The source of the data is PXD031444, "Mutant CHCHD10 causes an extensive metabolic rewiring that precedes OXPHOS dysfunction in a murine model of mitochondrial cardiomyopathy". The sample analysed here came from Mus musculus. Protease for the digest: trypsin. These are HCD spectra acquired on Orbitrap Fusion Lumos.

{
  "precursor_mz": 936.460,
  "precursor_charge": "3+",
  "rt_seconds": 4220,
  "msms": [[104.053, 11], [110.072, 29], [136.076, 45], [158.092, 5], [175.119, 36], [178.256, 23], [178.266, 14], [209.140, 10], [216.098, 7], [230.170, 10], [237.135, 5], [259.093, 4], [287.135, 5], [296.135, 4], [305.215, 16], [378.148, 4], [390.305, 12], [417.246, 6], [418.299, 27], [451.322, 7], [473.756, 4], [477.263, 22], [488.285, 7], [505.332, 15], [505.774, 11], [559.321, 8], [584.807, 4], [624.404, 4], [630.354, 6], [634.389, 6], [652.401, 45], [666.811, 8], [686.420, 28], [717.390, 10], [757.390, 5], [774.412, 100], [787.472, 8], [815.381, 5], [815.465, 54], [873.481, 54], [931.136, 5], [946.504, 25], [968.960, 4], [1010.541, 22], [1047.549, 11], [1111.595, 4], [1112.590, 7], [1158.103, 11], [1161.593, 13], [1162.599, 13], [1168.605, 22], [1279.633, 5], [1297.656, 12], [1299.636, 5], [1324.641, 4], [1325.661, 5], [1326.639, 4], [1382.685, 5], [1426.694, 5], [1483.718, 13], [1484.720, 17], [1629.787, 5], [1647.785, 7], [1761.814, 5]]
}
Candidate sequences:
1. [TMTpro]-ISFYMTNYGEEGTHVGSAAALER	very high, 99%
Modifications: a TMTpro tag on the N-terminus; Molecular formula: C117[13C]7H188N30[15N]2O40S; Explained intensity: 80%; Bond coverage: 21 of 22; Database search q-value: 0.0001; From protein: 2-oxoisovalerate dehydrogenase subunit alpha, mitochondrial (Bckdha, P50136); Protein positions: 125-147
Fragment assignments:
| m/z | ion |
|---|---|
| 104.053 | imm. M |
| 110.072 | imm. H |
| 136.076 | imm. Y |
| 158.092 | y1-NH3 |
| 175.119 | y1 |
| 209.140 | int(HV-CO) |
| 216.098 | int(TN) |
| 237.135 | int(HV) |
| 259.093 | int(EE) |
| 287.135 | y2-NH3 |
| 296.135 | int(GTH) |
| 305.215 | intact tag |
| 390.305 | a1 |
| 417.246 | y3 |
| 418.299 | b1 |
| 488.285 | y4 |
| 505.332 | b2 |
| 505.774 | y10^2 |
| 559.321 | y5 |
| 584.807 | y12^2 |
| 624.404 | a3 |
| 630.354 | y6 |
| 634.389 | b3-H2O |
| 652.401 | b3 |
| 717.390 | y7 |
| 757.390 | y8-NH3 |
| 774.412 | y8 |
| 787.472 | a4 |
| 815.381 | y16-NH3^2 |
| 815.465 | b4 |
| 873.481 | y9 |
| 946.504 | b5 |
| 1010.541 | y10 |
| 1047.549 | b6 |
| 1111.595 | y11 |
| 1161.593 | b7 |
| 1162.599 | b7 isotope |
| 1168.605 | y12 |
| 1279.633 | y13-H2O |
| 1297.656 | y13 |
| 1426.694 | y14 |
| 1483.718 | y15 |
| 1484.720 | y15 isotope |